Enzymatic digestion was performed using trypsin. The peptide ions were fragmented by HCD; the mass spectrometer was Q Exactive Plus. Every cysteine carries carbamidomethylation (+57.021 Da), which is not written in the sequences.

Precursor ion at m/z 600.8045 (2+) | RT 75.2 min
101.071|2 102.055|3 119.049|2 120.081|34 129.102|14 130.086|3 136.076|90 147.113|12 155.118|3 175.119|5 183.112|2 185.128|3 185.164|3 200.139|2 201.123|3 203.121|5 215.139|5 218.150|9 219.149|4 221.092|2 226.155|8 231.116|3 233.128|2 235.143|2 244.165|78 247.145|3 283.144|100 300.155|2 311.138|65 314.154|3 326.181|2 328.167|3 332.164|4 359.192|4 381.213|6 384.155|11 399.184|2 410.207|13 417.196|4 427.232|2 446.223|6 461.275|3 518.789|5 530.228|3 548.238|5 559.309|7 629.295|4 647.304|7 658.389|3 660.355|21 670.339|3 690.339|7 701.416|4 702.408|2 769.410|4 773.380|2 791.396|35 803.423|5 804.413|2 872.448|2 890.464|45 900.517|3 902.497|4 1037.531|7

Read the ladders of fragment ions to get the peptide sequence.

A neutral mass of 1199.594 Da follows from the precursor at m/z 600.8045 with charge 2+.

Reading the y ions from the C-terminus, with water plus a proton (19.018) as the start:
y1 147.113: +128.095 = K
y2 244.165: +97.052 = P
y3 359.192: +115.027 = D
y4 446.223: +87.031 = S
y5 559.309: +113.086 = L/I
y6 660.355: +101.046 = T
y7 791.396: +131.041 = M
y8 890.464: +99.068 = V
y9 1037.531: +147.067 = F
Remaining mass between the last y ion and MH+: 163.07 = Y

Reading the b ions from the N-terminus, with a proton (1.007) as the start:
b2 311.138: +310.131 = possibly F + Y (order not shown)
b3 410.207: +99.069 = V

Matched to YFVMTLSDPK, 1199.590 Da calc. Caveat: nothing in these steps tells L from I.

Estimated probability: 0.99
Explained peaks: immonium F at 120.081, y1-H2O at 129.102, y1-NH3 at 130.086, immonium Y at 136.076, y1 at 147.113, int. LS-H2O at 183.112, int. LS at 201.123, int. VM-CO at 203.121, int. TL at 215.139, int. FV-CO at 219.149, y2-H2O at 226.155, int. VM at 231.116, y2 at 244.165, int. FV at 247.145, a2 at 283.144, b2 at 311.138, int. VMT-H2O at 314.154, int. VMT at 332.164, y3 at 359.192, b3 at 410.207, int. TLSD at 417.196, y4 at 446.223, y5 at 559.309, y6 at 660.355, y7-H2O at 773.380, y7 at 791.396, y8-H2O at 872.448, y8 at 890.464, y9 at 1037.531